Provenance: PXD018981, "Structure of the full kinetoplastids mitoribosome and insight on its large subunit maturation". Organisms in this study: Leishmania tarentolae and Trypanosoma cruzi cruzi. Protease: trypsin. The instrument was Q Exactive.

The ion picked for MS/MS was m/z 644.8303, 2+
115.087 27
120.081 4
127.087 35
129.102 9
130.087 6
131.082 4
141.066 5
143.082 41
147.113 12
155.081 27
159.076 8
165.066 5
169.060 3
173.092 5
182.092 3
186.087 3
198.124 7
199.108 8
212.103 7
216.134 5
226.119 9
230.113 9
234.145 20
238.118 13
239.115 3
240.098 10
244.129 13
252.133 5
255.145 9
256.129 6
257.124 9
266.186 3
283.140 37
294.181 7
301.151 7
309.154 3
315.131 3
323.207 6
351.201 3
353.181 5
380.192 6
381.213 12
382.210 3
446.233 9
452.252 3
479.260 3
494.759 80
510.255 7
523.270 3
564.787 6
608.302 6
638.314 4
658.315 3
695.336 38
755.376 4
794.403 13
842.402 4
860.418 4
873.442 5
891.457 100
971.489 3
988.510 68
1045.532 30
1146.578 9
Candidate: AATGPPVGQEFSK
Assignment confidence: secure, 99%
Mods: none | Monoisotopic mass: 1287.6459 Da | Precursor error: +0.1 ppm | Share of listed intensity explained: 90% | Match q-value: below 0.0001
Matched peaks: 147.11 (y1 +K), 234.15 (y2 +S), 381.21 (y3 +F), 510.26 (y4 +E), 638.31 (y5 +Q), 695.34 (y6 +G), 794.40 (y7 +V), 891.46 (y8 +P), 446.23 (y8++), 988.51 (y9 +P), 494.76 (y9++), 1045.53 (y10 +G), 523.27 (y10++), 1146.58 (y11 +T), 143.08 (b2 +AA), 244.13 (b3 +T), 301.15 (b4 +G), 129.10 (y1-H2O), 130.09 (y1-NH3), 873.44 (y8-H2O), 971.49 (y9-NH3), 564.79 (y11-H2O++), 226.12 (b3-H2O), 283.14 (b4-H2O), 380.19 (b5-H2O), 115.09 (a2), 216.13 (a3), 127.09 (int(GP-CO)), 131.08 (int(TG-CO)), 141.07 (int(TG-H2O)), 155.08 (int(GP)), 159.08 (int(TG)), 173.09 (int(AT)), 186.09 (int(GQ)), 212.10 (int(ATG-H2O)), 230.11 (int(ATG)), 238.12 (int(TGP-H2O)), 252.13 (int(GPP)), 256.13 (int(TGP)), 294.18 (int(PPV)), 315.13 (int(GQE)), 351.20 (int(GPPV)), 353.18 (int(TGPP)), 382.21 (int(PVGQ)), 479.26 (int(PPVGQ)), 608.30 (int(PPVGQE)), 658.32 (int(PVGQEF)), 120.08 (F immonium)